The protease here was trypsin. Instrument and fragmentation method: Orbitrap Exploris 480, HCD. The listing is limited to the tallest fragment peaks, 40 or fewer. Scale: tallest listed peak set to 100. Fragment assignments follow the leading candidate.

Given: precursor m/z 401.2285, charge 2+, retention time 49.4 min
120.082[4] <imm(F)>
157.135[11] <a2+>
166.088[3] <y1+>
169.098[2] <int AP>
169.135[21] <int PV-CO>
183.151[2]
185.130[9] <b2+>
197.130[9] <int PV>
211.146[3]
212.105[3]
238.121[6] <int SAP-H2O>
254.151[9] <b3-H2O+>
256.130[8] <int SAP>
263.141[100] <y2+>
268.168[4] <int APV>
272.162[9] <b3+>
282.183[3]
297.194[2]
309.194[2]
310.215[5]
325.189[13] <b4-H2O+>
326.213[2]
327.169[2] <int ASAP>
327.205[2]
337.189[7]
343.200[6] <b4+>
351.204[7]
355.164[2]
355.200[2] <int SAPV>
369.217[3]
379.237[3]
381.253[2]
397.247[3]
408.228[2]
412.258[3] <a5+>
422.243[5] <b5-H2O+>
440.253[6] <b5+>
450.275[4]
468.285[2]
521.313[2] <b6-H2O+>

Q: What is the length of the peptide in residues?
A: The peptide is 8 residues long.

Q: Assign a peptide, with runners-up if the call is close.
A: LASAPVPF (99%)

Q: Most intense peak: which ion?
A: The ion at m/z 263.141 is y2+, corresponding to the last 2 residues (PF), charge 1+.

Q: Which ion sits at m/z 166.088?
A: Ion: y1+. m/z: 166.088. Corresponds to the last residue (F), charge 1+.